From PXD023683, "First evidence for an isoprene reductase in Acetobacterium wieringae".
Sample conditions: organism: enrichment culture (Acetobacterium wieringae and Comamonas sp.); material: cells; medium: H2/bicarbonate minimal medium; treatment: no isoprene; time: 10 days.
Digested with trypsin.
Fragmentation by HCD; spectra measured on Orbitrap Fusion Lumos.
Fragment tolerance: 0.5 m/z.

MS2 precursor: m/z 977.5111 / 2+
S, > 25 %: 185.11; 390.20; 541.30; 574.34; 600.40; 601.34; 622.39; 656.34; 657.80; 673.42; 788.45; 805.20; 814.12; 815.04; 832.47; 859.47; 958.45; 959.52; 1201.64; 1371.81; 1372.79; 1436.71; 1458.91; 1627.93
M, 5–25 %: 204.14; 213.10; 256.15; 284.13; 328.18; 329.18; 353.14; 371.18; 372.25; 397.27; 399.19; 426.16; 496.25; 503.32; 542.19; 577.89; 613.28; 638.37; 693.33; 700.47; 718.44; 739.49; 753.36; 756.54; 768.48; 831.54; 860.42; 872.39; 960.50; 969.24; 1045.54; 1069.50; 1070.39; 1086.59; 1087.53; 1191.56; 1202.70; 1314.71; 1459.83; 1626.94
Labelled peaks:
mz,ion
204.14,y2
390.20,y4
503.32,y5
574.34,y6
673.42,y7
788.45,y8
859.47,y9
958.45,y10
1086.59,y11
1201.64,y12
1314.71,y13
657.80,y13^2+
1371.81,y14
1458.91,y15
1626.94,y17
814.12,y17^2+
213.10,b2
328.18,b3
496.25,b5
753.36,b8
656.34,y7-17
756.54,y16-18^2+
622.39,b7-18
185.11,a2
397.27,a4
860.42,y9 isotope
1202.70,y12 isotope
1372.79,y14 isotope
1459.83,y15 isotope
1627.93,y17 isotope
Proposed peptide: VIDPASGLDQVADVAIADGK
Probability correct: 99%
PTMs: none | Theoretical neutral mass: 1953.0055 Da | Precursor mass error: +1.1 ppm | Cleavages seen: 15 of 19 | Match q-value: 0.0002 | Observed mass: 1953.008 Da | Order taken from the database: V1-I2, P4-A5, A17-D18, G19-K20